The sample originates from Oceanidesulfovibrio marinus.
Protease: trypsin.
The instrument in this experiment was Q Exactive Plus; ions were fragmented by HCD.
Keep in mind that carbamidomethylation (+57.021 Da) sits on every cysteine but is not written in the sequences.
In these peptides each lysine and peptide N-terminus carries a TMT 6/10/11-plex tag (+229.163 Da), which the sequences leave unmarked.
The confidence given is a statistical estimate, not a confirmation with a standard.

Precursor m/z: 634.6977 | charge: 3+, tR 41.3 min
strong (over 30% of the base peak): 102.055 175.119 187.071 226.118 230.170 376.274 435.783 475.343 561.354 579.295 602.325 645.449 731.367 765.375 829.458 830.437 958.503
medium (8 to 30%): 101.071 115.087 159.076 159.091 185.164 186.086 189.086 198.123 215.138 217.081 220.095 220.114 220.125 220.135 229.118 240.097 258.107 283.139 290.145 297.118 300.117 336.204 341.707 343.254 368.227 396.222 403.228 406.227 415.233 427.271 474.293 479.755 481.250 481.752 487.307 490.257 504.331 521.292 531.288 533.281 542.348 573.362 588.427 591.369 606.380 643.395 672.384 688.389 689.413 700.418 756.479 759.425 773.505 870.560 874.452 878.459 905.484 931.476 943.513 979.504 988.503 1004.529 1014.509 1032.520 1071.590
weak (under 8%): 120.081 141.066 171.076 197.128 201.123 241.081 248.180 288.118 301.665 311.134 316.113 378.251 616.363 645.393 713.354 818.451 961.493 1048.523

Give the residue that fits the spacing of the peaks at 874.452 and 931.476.
For a gap of 57.024, the match is glycine (G), with residue mass 57.021.

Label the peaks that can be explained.
y1 +K = 376.274; y2 +V = 475.343; y3 +I = 588.427; y4 +G = 645.449; y5 +Q = 773.505; y6 +P = 870.560; y6++ = 435.783; b1 +I = 343.254; b2 +M = 474.293; b3 +V = 573.362; b4 +D = 688.389; b5 +A = 759.425; b6 +D = 874.452; b7 +G = 931.476; b8 +T = 1032.520; y5-NH3 = 756.479; y6-NH3++ = 427.271; b8-H2O = 1014.509; a8 = 1004.529; int PQG = 283.139; int PQGI = 396.222; immonium Q = 101.071; cleaved tag = 230.170

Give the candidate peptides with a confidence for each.
IMVDADGTPQGIVK (99%)
Likely interfering peptide: LAGATGEELVEAQLDR (3+), giving y1 = 175.119; y2 = 290.145; y3 = 403.228; y4 = 531.288; b4 = 542.348; y5 = 602.325; b5 = 643.395; b6 = 700.418; y6 = 731.367; b7 = 829.458; y7 = 830.437; y8 = 943.513; b8 = 958.503; b9 = 1071.590